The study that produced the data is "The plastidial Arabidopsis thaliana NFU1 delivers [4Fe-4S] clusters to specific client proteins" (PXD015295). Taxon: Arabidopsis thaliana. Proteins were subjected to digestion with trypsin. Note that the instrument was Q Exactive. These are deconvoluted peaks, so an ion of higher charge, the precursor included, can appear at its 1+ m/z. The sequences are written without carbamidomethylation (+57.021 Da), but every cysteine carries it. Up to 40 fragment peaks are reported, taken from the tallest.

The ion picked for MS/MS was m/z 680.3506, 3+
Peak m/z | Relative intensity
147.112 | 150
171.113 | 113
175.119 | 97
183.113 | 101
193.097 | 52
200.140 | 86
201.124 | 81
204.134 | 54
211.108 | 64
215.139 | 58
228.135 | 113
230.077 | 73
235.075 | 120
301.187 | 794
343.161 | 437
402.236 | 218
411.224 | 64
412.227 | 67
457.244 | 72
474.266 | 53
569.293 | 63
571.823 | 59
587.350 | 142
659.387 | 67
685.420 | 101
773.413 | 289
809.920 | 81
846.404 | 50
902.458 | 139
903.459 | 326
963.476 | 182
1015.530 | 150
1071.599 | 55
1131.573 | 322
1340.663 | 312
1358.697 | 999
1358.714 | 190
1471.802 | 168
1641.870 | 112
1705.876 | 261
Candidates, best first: {"IGYSM[Oxidation]ITDAEEKGLITPGK": 0.99}
Formula: C89H147N21O31S
Calculated mass: 2038.0293 Da
Precursor error: +0.3 ppm
Explained intensity: 37%
Backbone bonds with an ion: 13 of 18
Source protein: Cysteine synthase, chloroplastic/chromoplastic (OASB, P47999)
Position in protein: 119-137
Taxon: Arabidopsis thaliana
Neutral mass: 2038.030 Da
Annotated peaks: y3+ 301.19; y16+ 1705.88; y4+ 402.24; y13+ 1358.71; y18++ 963.48; y14+ 1471.80; y1+ 147.11; b2+ 171.11; y16-CH4SO+ 1641.87; y7+ 685.42; y15++ 809.92; y16+++ 569.29; y11++ 571.82; y10+ 1071.60; y2+ 204.13